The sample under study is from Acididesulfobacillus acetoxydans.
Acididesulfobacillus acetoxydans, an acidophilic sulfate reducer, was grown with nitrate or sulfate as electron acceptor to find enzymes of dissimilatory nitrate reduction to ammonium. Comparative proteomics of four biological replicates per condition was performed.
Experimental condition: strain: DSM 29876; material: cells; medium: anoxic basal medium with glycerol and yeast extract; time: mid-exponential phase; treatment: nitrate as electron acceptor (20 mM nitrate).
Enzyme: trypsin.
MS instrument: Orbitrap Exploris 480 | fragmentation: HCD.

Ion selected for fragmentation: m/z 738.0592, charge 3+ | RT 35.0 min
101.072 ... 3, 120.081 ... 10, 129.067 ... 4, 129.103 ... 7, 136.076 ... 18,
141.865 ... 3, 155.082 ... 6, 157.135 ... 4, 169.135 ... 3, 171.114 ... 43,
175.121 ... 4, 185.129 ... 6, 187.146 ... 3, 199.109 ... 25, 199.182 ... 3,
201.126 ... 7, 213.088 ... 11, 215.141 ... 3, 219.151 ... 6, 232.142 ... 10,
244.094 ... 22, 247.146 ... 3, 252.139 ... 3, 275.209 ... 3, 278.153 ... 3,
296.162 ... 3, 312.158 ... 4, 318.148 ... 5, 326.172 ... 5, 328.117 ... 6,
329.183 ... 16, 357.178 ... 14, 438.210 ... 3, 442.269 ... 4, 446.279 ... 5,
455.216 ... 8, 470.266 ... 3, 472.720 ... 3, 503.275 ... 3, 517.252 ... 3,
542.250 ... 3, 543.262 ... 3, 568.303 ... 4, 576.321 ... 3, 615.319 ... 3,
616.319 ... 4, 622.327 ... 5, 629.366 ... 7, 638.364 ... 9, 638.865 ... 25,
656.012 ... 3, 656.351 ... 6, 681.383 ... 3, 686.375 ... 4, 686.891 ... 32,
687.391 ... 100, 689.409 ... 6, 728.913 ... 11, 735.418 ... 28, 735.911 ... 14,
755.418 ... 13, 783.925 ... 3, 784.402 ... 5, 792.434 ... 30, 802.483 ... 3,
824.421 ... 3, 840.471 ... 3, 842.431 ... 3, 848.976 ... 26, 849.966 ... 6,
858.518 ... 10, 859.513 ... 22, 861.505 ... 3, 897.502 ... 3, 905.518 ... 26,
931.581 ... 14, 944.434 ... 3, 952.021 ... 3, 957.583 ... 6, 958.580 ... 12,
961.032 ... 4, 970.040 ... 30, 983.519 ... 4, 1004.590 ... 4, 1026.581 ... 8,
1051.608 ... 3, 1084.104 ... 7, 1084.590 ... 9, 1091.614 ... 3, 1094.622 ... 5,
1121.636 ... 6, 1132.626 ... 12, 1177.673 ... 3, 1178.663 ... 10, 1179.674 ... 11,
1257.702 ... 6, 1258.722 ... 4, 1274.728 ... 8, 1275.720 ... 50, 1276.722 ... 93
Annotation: 275.209 y2 +KK | 622.327 y5 +TMD | 735.418 y6 +L | 792.434 y7 +G | 905.518 y8 +I | 1004.590 y9 +V | 1091.614 y10 +S | 983.519 y18++ | 656.012 y18+++ | 247.146 b2 +VF | 129.103 y1-H2O | 503.275 y4-H2O | 252.139 y4-H2O++ | 219.151 a2 | 101.072 immonium Q | 120.081 immonium F | 656.351 y18+++ isotope
Putative IDs: {"VFPM(ox)AVQFNASVIGLTMDKK": 0.90}
Formula: C100H162N24O28S2; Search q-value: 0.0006; Residues whose order the peaks leave open: V1-F2, P3-A10, T16-D18
Probably co-isolated: TPPGYVGILEGITR (2+), giving 175.121 y1 | 199.109 b2 | 296.162 b3 | 615.319 b6 | 957.583 y9 | 1177.673 y11